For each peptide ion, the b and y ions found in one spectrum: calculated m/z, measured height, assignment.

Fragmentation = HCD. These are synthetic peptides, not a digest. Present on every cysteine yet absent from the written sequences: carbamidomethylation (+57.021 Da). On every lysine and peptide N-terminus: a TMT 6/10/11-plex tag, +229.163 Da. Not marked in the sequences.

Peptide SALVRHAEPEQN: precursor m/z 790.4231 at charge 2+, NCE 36
    [133.061, 4.0] y1
    [261.119, 18.0] y2
    [317.202, 19.0] b1
    [388.239, 19.0] b2
    [447.280, 5.0] b6^2
    [482.798, 14.0] b7^2
    [487.215, 45.0] y4
    [501.323, 24.0] b3
    [547.319, 100.0] b8^2
    [595.846, 14.0] b9^2
    [600.392, 18.0] b4
    [660.367, 71.0] b10^2
    [724.396, 66.0] b11^2
    [756.493, 13.0] b5
    [824.353, 7.0] y7
    [893.552, 4.0] b6
    [964.589, 7.0] b7
    [980.454, 5.0] y8
    [1079.523, 5.0] y9
    [1093.632, 30.0] b8
    [1192.607, 7.0] y10
    [1263.644, 4.0] y11
    [1319.727, 5.0] b10

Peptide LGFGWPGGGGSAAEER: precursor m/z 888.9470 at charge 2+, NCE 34
    [175.119, 53.0] y1
    [304.162, 71.0] y2
    [343.254, 56.0] b1
    [400.276, 33.0] b2
    [433.204, 3.0] y3
    [494.228, 6.0] y11^2
    [504.241, 5.0] y4
    [547.344, 32.0] b3
    [575.278, 4.0] y5
    [604.366, 54.0] b4
    [662.310, 2.0] y6
    [719.332, 3.0] y7
    [776.353, 4.0] y8
    [790.445, 83.0] b5
    [833.375, 5.0] y9
    [890.396, 9.0] y10
    [944.519, 5.0] b7
    [987.449, 100.0] y11
    [1001.541, 3.0] b8
    [1058.562, 3.0] b9
    [1115.583, 3.0] b10
    [1173.528, 7.0] y12
    [1202.616, 2.0] b11
    [1230.550, 17.0] y13
    [1273.653, 4.0] b12
    [1344.690, 4.0] b13
    [1377.618, 6.0] y14
    [1434.640, 21.0] y15
    [1473.732, 8.0] b14
    [1602.775, 5.0] b15

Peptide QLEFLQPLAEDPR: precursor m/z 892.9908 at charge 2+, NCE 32
    [175.119, 15.0] y1
    [272.172, 100.0] y2
    [358.229, 11.0] b1
    [471.313, 5.0] b2
    [600.355, 12.0] b3
    [747.424, 10.0] b4
    [797.415, 1.0] y7
    [860.508, 7.0] b5

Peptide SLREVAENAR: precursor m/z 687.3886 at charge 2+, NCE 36
    [175.119, 100.0] y1
    [246.156, 13.0] y2
    [317.202, 14.0] b1
    [360.199, 47.0] y3
    [430.286, 7.0] b2
    [472.749, 4.0] y8^2
    [507.793, 14.0] b7^2
    [529.291, 10.0] y9^2
    [560.279, 8.0] y5
    [564.814, 27.0] b8^2
    [586.387, 7.0] b3
    [600.333, 24.0] b9^2
    [659.347, 40.0] y6
    [715.430, 7.0] b4
    [788.390, 22.0] y7
    [885.536, 4.0] b6
    [1014.578, 28.0] b7
    [1128.621, 18.0] b8
    [1199.658, 41.0] b9

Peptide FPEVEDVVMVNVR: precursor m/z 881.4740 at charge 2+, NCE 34
    [175.119, 22.0] y1
    [274.187, 2.0] y2
    [377.239, 82.0] b1
    [388.230, 2.0] y3
    [487.299, 2.0] y4
    [603.334, 15.0] b3
    [618.339, 8.0] y5
    [702.402, 6.0] b4
    [717.408, 7.0] y6
    [816.476, 39.0] y7
    [831.445, 3.0] b5
    [931.503, 12.0] y8
    [946.472, 30.0] b6
    [1045.540, 16.0] b7
    [1060.546, 17.0] y9
    [1144.609, 13.0] b8
    [1159.614, 18.0] y10
    [1275.649, 8.0] b9
    [1288.657, 7.0] y11
    [1385.709, 100.0] y12

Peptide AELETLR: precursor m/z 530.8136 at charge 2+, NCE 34
    [175.119, 100.0] y1
    [288.203, 10.0] y2
    [301.207, 14.0] b1
    [389.251, 41.0] y3
    [430.250, 29.0] b2
    [518.293, 5.0] y4
    [543.334, 23.0] b3
    [631.377, 19.0] y5
    [672.377, 55.0] b4
    [760.420, 10.0] y6
    [773.424, 53.0] b5
    [886.508, 19.0] b6

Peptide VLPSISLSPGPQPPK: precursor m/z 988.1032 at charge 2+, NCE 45
    [329.239, 100.0] b1
    [376.276, 61.0] y1
    [442.323, 52.0] b2
    [473.328, 42.0] y2
    [539.375, 2.0] b3
    [570.381, 37.0] y3
    [626.407, 14.0] b4
    [739.492, 5.0] b5
    [826.524, 8.0] b6
    [939.608, 2.0] b7
    [949.567, 2.0] y7
    [1026.640, 2.0] b8

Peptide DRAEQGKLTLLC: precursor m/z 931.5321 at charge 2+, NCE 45
    [179.048, 68.0] y1
    [292.133, 12.0] y2
    [345.197, 100.0] b1
    [501.298, 35.0] b2
    [572.335, 10.0] b3
    [622.362, 54.0] b7^2
    [678.904, 14.0] b8^2
    [701.378, 39.0] b4
    [729.427, 19.0] b9^2
    [785.969, 6.0] b10^2
    [829.437, 9.0] b5
    [886.458, 39.0] b6

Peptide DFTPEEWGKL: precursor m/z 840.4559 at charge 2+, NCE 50
    [345.197, 100.0] b1
    [489.360, 4.0] y2
    [492.266, 26.0] b2
    [546.381, 8.0] y3
    [593.313, 12.0] b3
    [732.461, 3.0] y4
    [819.409, 3.0] b5
    [948.451, 2.0] b6

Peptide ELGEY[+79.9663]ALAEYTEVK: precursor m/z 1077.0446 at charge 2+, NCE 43
    [359.213, 88.0] b1
    [376.276, 100.0] y1
    [472.297, 36.0] b2
    [475.344, 30.0] y2
    [529.318, 13.0] b3
    [604.387, 9.0] y3
    [658.361, 37.0] b4
    [705.434, 11.0] y4
    [868.498, 10.0] y5
    [901.391, 20.0] b5
    [972.428, 31.0] b6
    [1068.578, 12.0] y7
    [1085.512, 18.0] b7
    [1285.591, 9.0] b9

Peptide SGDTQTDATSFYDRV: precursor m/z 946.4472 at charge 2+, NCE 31
    [274.187, 75.0] y2
    [317.202, 14.3] b1
    [374.224, 6.0] b2
    [389.214, 3.6] y3
    [489.251, 100.0] b3
    [552.278, 4.8] y4
    [590.298, 9.5] b4
    [699.346, 4.8] y5
    [718.357, 11.9] b5
    [786.378, 7.1] y6
    [819.405, 8.3] b6
    [887.426, 7.1] y7
    [887.908, 29.8] b14^2
    [934.432, 83.3] b7
    [958.463, 78.6] y8
    [1005.469, 11.9] b8
    [1073.490, 6.0] y9
    [1106.516, 11.9] b9
    [1174.537, 7.1] y10
    [1193.548, 7.1] b10
    [1302.596, 3.6] y11
    [1340.617, 6.0] b11
    [1403.644, 38.1] y12
    [1503.680, 3.6] b12
    [1575.692, 6.0] y14
    [1618.707, 13.1] b13

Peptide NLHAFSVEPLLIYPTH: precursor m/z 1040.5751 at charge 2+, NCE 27
    [156.077, 29.0] y1
    [257.124, 6.0] y2
    [344.213, 4.0] b1
    [354.177, 100.0] y3
    [457.297, 7.0] b2
    [517.241, 50.0] y4
    [564.306, 10.0] b8^2
    [594.356, 10.0] b3
    [612.832, 6.0] b9^2
    [630.325, 11.0] y5
    [665.393, 10.0] b4
    [669.374, 31.0] b10^2
    [725.916, 50.0] b11^2
    [743.409, 4.0] y6
    [782.458, 29.0] b12^2
    [812.462, 8.0] b5
    [863.990, 10.0] b13^2
    [899.494, 4.0] b6
    [912.516, 1.0] b14^2
    [953.545, 11.0] y8
    [963.040, 4.0] b15^2
    [998.562, 10.0] b7
    [1082.588, 2.0] y9
    [1127.605, 27.0] b8
    [1181.656, 1.0] y10
    [1268.688, 2.0] y11
    [1337.741, 6.0] b10
    [1415.757, 2.0] y12
    [1450.826, 12.0] b11
    [1486.794, 2.0] y13
    [1563.910, 18.0] b12
    [1623.853, 2.0] y14
    [1726.973, 18.0] b13